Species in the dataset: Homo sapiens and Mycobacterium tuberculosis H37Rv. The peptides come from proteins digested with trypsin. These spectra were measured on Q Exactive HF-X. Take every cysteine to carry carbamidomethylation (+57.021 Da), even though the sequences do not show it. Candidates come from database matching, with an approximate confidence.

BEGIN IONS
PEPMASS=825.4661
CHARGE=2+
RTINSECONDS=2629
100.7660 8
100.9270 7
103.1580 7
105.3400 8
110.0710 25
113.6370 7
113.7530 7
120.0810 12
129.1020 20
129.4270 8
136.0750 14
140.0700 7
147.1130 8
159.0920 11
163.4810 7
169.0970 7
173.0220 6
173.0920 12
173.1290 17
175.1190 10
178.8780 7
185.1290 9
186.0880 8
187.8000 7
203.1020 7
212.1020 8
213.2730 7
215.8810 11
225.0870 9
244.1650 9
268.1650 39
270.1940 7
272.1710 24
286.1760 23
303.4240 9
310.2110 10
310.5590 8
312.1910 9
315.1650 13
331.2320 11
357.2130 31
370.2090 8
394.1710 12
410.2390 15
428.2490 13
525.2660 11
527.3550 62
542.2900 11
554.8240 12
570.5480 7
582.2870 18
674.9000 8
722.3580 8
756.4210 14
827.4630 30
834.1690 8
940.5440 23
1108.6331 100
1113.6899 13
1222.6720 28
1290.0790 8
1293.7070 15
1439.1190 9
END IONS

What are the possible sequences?
  ATIAANPAIANDPVLAK	0.99

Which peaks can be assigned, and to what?
m/z 147.1130: y1
m/z 331.2320: y3
m/z 527.3550: y5
m/z 756.4210: y7
m/z 827.4630: y8
m/z 940.5440: y9
m/z 1108.6331: y11
m/z 554.8240: y11(2+)
m/z 1222.6720: y12
m/z 1293.7070: y13
m/z 173.0920: b2
m/z 286.1760: b3
m/z 357.2130: b4
m/z 428.2490: b5
m/z 542.2900: b6
m/z 129.1020: y1-H2O
m/z 268.1650: b3-H2O
m/z 410.2390: b5-H2O
m/z 525.2660: b6-NH3
m/z 169.0970: internal PA
m/z 185.1290: internal IA
m/z 186.0880: internal AN
m/z 212.1020: internal NP
m/z 310.2110: internal PVL
m/z 370.2090: internal IAAN
m/z 582.2870: internal PAIAND

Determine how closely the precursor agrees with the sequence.
The deviation from the calculated m/z of 825.4647 is +1.7 ppm.

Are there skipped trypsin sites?
Zero missed sites.